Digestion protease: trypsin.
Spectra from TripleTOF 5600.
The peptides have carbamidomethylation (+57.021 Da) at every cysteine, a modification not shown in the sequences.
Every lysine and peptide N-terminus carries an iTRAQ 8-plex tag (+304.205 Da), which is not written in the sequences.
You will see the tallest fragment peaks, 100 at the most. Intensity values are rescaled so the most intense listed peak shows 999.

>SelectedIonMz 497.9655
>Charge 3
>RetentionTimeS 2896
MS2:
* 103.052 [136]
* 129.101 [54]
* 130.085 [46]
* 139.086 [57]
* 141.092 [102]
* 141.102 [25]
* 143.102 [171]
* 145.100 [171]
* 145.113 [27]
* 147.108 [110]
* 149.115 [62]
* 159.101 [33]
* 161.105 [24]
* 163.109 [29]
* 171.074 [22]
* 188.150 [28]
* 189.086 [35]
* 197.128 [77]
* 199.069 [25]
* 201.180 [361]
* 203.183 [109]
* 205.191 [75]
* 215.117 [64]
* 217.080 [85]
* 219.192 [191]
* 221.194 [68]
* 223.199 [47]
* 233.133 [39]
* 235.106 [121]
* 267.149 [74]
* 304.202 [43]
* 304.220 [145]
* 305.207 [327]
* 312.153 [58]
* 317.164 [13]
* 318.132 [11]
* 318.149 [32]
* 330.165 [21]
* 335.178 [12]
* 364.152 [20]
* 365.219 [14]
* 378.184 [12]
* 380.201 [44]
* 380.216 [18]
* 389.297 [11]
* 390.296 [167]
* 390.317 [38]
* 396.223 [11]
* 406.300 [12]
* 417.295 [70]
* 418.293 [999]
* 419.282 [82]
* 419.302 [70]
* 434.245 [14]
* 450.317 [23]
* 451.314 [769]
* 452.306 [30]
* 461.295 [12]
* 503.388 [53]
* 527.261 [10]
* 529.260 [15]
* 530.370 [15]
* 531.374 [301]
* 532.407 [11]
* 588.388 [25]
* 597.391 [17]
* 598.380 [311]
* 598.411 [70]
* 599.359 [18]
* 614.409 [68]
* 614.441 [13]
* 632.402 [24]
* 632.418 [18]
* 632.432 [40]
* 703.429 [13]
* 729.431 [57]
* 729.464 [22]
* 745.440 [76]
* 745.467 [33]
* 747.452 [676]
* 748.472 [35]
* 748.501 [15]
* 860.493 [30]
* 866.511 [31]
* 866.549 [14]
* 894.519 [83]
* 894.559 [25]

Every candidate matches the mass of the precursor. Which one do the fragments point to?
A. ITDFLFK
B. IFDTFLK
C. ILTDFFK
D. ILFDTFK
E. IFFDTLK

Selected: C, ILTDFFK. The number of matched b and y ions is 4 for A, 2 for B, 9 for C, 5 for D and 2 for E.

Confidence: 0.99
Explained peaks: b1 = 418.293; y1 = 451.314; b4 = 747.452; tag ion = 305.207; y2 = 598.380; b2 = 531.374; a1 = 390.296; internal-TD = 217.080; b5 = 894.519; b1 isotope = 419.302; b3-H2O = 614.409; internal-LTD-H2O = 312.153; b4-H2O = 729.431; a2 = 503.388; b3 = 632.432; internal-TD-CO = 189.086; y3 = 745.467; y4 = 860.493; internal-TD-H2O = 199.069; internal-LTD = 330.165; internal-TDF = 364.152